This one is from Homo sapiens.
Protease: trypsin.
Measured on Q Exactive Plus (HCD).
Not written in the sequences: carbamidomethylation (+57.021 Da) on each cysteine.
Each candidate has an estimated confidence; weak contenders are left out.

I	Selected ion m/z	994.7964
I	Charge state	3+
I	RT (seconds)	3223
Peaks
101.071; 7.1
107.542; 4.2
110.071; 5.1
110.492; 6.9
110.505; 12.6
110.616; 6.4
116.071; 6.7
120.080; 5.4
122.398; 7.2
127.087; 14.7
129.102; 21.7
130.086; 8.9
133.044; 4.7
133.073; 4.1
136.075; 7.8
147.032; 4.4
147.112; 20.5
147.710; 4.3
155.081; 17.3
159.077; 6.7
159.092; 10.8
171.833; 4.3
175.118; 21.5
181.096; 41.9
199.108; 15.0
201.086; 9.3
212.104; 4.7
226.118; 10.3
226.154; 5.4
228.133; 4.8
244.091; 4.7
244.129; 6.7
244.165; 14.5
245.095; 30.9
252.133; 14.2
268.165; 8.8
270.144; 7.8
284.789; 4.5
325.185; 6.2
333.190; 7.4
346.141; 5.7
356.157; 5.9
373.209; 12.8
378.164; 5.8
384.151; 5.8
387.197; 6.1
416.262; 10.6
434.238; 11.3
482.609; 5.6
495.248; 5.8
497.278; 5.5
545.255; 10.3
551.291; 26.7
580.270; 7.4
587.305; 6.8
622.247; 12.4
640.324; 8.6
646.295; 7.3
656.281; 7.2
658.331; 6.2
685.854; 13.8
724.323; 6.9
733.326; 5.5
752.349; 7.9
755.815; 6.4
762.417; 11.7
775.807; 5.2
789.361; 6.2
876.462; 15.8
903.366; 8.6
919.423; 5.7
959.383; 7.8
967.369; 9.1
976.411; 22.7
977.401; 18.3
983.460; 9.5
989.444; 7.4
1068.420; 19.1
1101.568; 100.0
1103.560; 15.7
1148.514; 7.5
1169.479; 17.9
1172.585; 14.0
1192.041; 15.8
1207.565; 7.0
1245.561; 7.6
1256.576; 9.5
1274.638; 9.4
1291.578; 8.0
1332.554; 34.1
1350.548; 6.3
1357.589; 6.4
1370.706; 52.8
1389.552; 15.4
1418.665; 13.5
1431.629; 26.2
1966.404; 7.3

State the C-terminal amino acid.
Lysine [K].

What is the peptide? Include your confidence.
1. M(ox)PTFESEETKDTEAPTAPQNSQLTWK (almost certain)

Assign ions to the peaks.
101.071 imm. Q, 120.080 imm. F, 129.102 y1-H2O, 130.086 y1-NH3, 147.112 y1, 159.092 imm. W, 181.096 b2-CH4SO, 245.095 b2, 252.133 int APT-H2O, 270.144 int APT, 333.190 y2, 346.141 b3, 378.164 int TFE, 434.238 y3, 551.291 y9++, 622.247 b5, 656.281 b11++, 685.854 y12++, 762.417 y6, 876.462 y7, 903.366 b8-CH4SO, 967.369 b8, 1068.420 b9, 1101.568 y9, 1172.585 y10, 1245.561 y22++, 1370.706 y12
Probable co-eluting peptide: VGSESVVYTGDYNMTPDR/2 at m/z 995.45, with 175.118 y1, 244.129 b3, 387.197 y3, 733.326 y6, 1169.479 y10, 1332.554 y11